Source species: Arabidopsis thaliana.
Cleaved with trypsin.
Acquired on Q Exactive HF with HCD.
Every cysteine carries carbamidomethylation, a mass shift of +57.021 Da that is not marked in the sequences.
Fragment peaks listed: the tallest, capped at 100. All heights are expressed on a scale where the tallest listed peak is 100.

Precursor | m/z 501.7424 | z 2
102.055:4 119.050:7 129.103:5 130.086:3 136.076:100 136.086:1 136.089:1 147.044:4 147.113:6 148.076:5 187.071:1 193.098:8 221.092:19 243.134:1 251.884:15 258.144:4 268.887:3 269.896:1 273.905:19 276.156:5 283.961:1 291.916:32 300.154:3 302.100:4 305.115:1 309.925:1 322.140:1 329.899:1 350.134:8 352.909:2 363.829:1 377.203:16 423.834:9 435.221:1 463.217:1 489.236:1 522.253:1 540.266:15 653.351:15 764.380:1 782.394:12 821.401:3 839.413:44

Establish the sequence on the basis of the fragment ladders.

The precursor ion at m/z 501.7424 carries charge 2+, so its neutral mass is 1001.470 Da.

Here is the y series, read from the C-terminus and starting from water plus a proton (19.018):
y1 147.113: +128.095 = K
y2 276.156: +129.043 = E
y3 377.203: +101.047 = T
y4 540.266: +163.063 = Y
y5 653.351: +113.085 = L/I
y6 782.394: +129.043 = E
y7 839.413: +57.019 = G
Beyond the last y ion, up to the whole peptide (MH+): 163.06 = Y

b ladder from the N-terminus, baseline proton = 1.007:
b2 221.092: +220.085 = a gap that could be G + Y
b3 350.134: +129.042 = E
b4 463.217: +113.083 = L/I

Answer: the peptide is YGELYTEK, with calculated mass 1001.471 Da. These steps cannot tell L from I.

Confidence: 99%
Annotated peaks: 136.08 Imm-Y, 839.41 y7, 221.09 b2, 377.20 y3, 540.27 y4, 653.35 y5, 782.39 y6, 350.13 b3, 193.10 a2, 147.11 y1, 276.16 y2, 129.10 y1-H2O, 258.14 y2-H2O, 102.06 Imm-E, 821.40 y7-H2O, 300.15 int. GEL, 130.09 y1-NH3, 522.25 y4-H2O, 764.38 y6-H2O, 463.22 b4, 187.07 int. GE, 243.13 int. EL, 435.22 a4, 322.14 a3